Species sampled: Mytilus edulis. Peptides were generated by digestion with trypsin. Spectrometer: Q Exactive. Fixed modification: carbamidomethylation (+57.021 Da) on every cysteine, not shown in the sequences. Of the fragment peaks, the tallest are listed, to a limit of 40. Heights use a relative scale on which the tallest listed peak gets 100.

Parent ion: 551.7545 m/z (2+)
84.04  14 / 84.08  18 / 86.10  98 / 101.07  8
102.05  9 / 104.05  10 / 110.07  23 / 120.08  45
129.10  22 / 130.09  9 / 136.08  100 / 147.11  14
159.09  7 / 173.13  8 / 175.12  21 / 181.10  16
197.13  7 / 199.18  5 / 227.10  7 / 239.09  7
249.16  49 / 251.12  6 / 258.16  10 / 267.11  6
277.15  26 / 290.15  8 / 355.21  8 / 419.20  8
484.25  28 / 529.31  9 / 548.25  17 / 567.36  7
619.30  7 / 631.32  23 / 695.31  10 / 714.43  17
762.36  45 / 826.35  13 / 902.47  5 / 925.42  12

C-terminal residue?
Arginine (R).

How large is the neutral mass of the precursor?
It is 1101.494 Da, since (m/z − 1.00728) × 2 gives that value.

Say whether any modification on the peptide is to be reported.
Reportable modification: yes; oxidation on M7.

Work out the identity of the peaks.
y1 +R (175.12) | y4 +PEM(ox) (548.25) | y5 +F (695.31) | y6 +M (826.35) | b2 +IY (277.15) | y2-CH4SO (258.16) | y4-CH4SO (484.25) | y5-CH4SO (631.32) | y6-CH4SO (762.36) | y7-CH4SO (925.42) | a2 (249.16) | int PE (227.10) | imm. E-H2O (84.04) | imm. L/I (86.10) | imm. E (102.05) | imm. M (104.05) | imm. F (120.08) | imm. Y (136.08)

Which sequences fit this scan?
IYMFPEM(ox)R
Conf.: very high, 98%

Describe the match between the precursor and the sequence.
Theory gives m/z 551.7566; the error is then -3.9 ppm.

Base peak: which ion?
Ion: imm. Y. m/z: 136.08. Corresponds to the immonium ion of tyrosine.

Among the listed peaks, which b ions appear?
b2.